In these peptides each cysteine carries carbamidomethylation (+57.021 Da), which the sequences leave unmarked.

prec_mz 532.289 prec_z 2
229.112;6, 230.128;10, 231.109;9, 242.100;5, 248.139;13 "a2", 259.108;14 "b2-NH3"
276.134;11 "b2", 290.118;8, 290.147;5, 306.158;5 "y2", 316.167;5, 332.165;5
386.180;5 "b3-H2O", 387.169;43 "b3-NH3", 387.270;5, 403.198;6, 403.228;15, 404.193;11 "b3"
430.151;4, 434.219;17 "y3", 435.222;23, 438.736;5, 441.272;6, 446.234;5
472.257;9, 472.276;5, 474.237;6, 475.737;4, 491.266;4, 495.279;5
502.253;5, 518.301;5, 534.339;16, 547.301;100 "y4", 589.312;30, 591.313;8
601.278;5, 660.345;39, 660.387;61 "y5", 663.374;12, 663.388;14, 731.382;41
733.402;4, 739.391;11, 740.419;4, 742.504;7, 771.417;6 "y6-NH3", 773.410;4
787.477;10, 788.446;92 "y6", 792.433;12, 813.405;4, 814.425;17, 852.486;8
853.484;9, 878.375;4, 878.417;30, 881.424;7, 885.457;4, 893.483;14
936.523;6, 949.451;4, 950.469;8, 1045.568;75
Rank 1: QFQILQMR, 0.99
Calculated mass: 1062.5644 Da; Protein match: DUF4294 domain-containing protein (SAMN05444388_1212, A0A1M5VXC2); Position in protein: 64-71; Protein's organism: Flavobacterium johnsoniae

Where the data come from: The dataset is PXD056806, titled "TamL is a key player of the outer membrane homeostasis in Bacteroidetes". The sample was taken from Flavobacterium johnsoniae. The sample: medium: CYE medium. The digestion used trypsin. The instrument in this experiment was timsTOF Pro.